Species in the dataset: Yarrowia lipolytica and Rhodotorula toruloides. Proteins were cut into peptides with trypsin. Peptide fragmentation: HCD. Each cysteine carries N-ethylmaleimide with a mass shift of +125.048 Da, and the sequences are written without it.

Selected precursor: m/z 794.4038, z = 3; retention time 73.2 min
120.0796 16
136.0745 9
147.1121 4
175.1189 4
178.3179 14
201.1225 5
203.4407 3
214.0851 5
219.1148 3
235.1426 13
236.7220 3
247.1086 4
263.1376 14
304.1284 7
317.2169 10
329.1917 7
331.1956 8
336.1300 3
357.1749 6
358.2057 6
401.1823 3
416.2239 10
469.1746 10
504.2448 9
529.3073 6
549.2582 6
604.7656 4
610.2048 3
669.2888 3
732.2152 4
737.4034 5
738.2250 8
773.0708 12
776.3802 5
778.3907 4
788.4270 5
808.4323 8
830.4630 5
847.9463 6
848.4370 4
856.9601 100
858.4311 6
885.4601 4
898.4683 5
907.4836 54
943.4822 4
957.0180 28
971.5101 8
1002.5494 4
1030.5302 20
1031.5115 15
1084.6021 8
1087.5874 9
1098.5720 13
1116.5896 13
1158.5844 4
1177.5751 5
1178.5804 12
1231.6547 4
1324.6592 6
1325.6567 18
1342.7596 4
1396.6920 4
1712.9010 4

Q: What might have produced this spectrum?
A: SSFM[+15.9949]VTPGSELINATIERDGLK
Reliability: confident
Other candidates: nothing close

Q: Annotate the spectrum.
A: 856.9601: y16++; 907.4836: y17++; 957.0180: y18++; 1030.5302: y19++; 120.0796: immonium F; 1116.5896: y10+; 1098.5720: y10-H2O+; 773.0708: precursor-CH4SO+++; 317.2169: y3+; 469.1746: b4+; 504.2448: b5-CH4SO+; 808.4323: y15++; 304.1284: b3-H2O+; 847.9463: y16-H2O++; 830.4630: y7+; 898.4683: y17-H2O++; 201.1225: int(VT); 1002.5494: y9+; 147.1121: y1+; 1342.7596: y12+; 247.1086: int(M[+15.9949]V); 1712.9010: y16+; 848.4370: y16-NH3++; 219.1148: int(M[+15.9949]V-CO); 669.2888: b6+

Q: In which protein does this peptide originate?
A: Aconitate hydratase (Rt10032_c11g4609, A0A511KJN2, Rhodotorula toruloides), residues 694 to 715 (not unique: other genes encoding it, 2).

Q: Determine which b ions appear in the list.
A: b4 and b6.

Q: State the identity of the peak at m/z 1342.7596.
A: The peak at m/z 1342.7596 is assigned to y12+, which represents the last 12 residues (LINATIERDGLK), charge 1+.